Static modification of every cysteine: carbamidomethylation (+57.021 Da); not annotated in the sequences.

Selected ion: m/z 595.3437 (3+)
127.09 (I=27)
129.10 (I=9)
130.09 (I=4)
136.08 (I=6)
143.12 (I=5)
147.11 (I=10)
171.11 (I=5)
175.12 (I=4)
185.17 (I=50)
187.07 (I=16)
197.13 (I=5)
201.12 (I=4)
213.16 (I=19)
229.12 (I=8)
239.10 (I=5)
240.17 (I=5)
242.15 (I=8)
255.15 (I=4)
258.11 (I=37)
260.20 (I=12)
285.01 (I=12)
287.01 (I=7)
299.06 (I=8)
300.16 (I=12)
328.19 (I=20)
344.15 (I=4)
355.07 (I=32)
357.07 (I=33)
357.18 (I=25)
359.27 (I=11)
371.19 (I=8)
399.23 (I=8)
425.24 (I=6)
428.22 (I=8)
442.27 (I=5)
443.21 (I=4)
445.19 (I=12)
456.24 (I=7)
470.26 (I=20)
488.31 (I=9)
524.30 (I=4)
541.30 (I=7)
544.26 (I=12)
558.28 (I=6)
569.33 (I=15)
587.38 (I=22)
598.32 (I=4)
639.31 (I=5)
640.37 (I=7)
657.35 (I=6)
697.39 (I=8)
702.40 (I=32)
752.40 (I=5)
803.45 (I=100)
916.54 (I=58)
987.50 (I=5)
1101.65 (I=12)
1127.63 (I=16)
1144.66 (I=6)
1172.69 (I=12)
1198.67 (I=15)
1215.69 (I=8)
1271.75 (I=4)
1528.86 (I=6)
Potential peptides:
* VLDAAVAGK(carb)ITDVEVLK [90%]
Backbone bonds with an ion: 15 of 16; Protein: Elongation factor Ts (tsf, A0A157HR45); Protein's organism: Enterobacter cloacae; Precursor neutral mass: 1783.009 Da
Labelled peaks: 147.11 -> y1, 260.20 -> y2, 359.27 -> y3, 488.31 -> y4, 587.38 -> y5, 702.40 -> y6, 803.45 -> y7, 916.54 -> y8, 1144.66 -> y10, 1215.69 -> y11, 213.16 -> b2, 328.19 -> b3, 399.23 -> b4, 470.26 -> b5, 569.33 -> b6, 640.37 -> b7, 697.39 -> b8, 129.10 -> y1-H2O, 130.09 -> y1-NH3, 1127.63 -> y10-NH3, 1198.67 -> y11-NH3, 185.17 -> a2, 442.27 -> a5, 143.12 -> AV-CO internal, 171.11 -> AV internal, 187.07 -> DA internal, 201.12 -> LD-CO internal, 229.12 -> LD internal, 242.15 -> AAV internal, 258.11 -> DAA internal, 300.16 -> AGK(carb) internal, 344.15 -> DVE internal, 357.18 -> DAAV internal, 371.19 -> LDAA internal, 443.21 -> DVEV internal, 445.19 -> TDVE internal

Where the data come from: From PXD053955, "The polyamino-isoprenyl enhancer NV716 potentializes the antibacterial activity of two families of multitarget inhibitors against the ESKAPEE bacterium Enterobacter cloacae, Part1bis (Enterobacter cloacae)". Biological source: Enterobacter cloacae. Conditions of this sample: strain: ATCC 23355; material: cell lysate; extract: streptavidin enrichment of click-labelled proteins. Digestion was done with trypsin. MS/MS acquired on Q Exactive Plus. Fragment peaks have been charge-reduced to 1+ wherever their charge could be determined.